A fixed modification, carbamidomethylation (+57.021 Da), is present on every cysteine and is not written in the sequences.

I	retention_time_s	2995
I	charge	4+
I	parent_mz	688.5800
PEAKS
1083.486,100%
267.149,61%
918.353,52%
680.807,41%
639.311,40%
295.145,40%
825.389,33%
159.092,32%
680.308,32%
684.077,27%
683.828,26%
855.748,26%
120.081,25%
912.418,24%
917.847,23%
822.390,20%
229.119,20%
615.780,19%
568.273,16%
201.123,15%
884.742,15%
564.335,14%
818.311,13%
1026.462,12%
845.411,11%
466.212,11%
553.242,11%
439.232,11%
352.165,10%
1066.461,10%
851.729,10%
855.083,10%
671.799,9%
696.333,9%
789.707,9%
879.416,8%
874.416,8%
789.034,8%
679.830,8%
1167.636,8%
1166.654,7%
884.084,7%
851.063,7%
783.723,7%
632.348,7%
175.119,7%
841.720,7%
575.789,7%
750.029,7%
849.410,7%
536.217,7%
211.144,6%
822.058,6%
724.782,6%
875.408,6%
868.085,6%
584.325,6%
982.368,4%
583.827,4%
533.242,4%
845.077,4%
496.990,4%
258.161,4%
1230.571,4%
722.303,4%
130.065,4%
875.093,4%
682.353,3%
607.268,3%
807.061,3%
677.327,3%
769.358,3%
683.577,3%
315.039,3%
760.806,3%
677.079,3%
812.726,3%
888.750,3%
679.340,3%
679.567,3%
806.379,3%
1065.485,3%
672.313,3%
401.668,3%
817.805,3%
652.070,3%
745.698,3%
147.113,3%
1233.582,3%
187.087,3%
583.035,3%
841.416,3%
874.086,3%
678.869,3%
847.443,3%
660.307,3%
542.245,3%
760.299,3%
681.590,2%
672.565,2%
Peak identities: {"120.081": "imm(F)", "159.092": "imm(W)", "175.119": "y1", "267.149": "int FF-CO", "295.145": "int FF", "352.165": "int FFG", "439.232": "y3", "466.212": "int FFGN", "533.242": "y9-H2O 2+", "542.245": "y9 2+", "568.273": "y4", "607.268": "y10-NH3 2+", "615.780": "y10 2+", "639.311": "y5", "680.308": "y11-H2O 2+", "680.807": "y11-NH3 2+", "683.828": "p-H2O 4+", "684.077": "p-NH3 4+", "825.389": "y6", "845.411": "y14 2+", "912.418": "y7", "1026.462": "y8", "1065.485": "y9-H2O", "1066.461": "y9-NH3", "1083.486": "y9"}
Leading candidate: YEDKDGKQPVGRFFGNSWAETYR at M+1
Estimated confidence: fairly high, 90%
Protein: Aflatoxin B1 aldehyde reductase member 2 (AKR7A2, O43488)
Residues: 239-261

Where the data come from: Origin (species): Homo sapiens. Proteins were subjected to digestion with trypsin. The experiment used HCD for fragmentation.